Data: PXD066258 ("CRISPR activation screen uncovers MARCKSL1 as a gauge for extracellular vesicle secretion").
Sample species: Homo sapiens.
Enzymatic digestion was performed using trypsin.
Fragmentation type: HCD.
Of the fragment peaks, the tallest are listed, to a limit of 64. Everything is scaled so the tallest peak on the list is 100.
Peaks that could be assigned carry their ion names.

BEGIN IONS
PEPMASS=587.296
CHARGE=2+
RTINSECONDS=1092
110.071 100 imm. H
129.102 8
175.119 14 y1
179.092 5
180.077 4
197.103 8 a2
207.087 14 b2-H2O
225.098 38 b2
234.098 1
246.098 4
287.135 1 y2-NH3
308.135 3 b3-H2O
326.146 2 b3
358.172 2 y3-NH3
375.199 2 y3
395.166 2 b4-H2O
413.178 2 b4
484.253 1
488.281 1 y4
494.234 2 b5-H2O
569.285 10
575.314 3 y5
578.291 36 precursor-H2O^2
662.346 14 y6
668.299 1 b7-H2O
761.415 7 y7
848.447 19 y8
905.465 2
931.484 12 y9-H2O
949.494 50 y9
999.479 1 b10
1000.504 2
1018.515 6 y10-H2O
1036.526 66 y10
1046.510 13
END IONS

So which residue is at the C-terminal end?
Arginine (R).

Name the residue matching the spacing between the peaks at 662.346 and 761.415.
The difference is 99.069, which corresponds to valine (V), residue mass 99.068.

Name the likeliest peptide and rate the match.
- HSTSVSSLAER | 99%

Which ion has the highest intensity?
The ion imm. H gives the peak at m/z 110.071; it corresponds to the immonium ion of histidine.